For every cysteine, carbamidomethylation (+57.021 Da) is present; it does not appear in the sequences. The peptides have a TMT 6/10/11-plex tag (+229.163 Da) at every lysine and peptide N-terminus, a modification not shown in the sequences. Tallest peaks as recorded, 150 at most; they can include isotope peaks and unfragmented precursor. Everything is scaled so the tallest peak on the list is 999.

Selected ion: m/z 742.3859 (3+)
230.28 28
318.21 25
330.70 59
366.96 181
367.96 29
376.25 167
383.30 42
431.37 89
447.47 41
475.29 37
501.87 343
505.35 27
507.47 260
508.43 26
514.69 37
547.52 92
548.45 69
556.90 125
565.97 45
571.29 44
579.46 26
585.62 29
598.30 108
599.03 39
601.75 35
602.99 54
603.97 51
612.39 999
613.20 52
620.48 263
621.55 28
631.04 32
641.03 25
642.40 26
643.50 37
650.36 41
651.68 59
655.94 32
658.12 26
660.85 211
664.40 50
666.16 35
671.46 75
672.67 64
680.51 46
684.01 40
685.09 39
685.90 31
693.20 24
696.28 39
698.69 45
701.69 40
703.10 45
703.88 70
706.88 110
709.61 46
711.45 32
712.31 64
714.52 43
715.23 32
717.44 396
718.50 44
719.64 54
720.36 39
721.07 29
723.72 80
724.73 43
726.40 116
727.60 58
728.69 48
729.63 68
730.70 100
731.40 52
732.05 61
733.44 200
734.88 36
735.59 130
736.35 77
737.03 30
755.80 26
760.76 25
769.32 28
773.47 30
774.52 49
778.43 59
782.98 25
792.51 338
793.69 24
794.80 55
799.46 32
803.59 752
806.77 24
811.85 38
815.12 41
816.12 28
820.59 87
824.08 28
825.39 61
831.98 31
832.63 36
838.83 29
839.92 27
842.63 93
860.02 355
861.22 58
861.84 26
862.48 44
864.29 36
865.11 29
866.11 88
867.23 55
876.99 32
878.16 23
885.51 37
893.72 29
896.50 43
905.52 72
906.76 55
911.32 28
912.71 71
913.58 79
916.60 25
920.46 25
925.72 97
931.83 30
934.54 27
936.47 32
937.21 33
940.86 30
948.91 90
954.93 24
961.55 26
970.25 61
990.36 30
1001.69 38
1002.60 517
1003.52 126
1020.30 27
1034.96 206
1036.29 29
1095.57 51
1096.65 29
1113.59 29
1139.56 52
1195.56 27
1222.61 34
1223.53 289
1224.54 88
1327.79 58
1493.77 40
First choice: RACDESFQPLGDIMK (prob. 99%)
PTMs: only the fixed ones
Monoisotopic mass: 2224.1386 Da
Backbone bonds with an ion: 10 of 14
Species: Homo sapiens
Ions assigned: b4++ 366.96 | y1 376.25 | b5++ 431.37 | y7++ 501.87 | y2 507.47 | y2 13C 508.43 | y8-H2O++ 556.90 | b8++ 612.39 | y3 620.48 | y3 13C 621.55 | b9++ 660.85 | b10++ 717.44 | y4 735.59 | y5 792.51 | y5 13C 793.69 | b12++ 803.59 | b13++ 860.02 | y6 905.52 | b14++ 925.72 | y7 1002.60 | y7 13C 1003.52 | b7 1095.57 | b7 13C 1096.65 | b8 1223.53 | b8 13C 1224.54 | y11 1493.77

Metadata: Sample from Homo sapiens. Proteolysis was carried out with trypsin. The measurements used Orbitrap Fusion Lumos as the mass spectrometer and CID for fragmentation. Expect fragment mass errors of up to 0.5 m/z.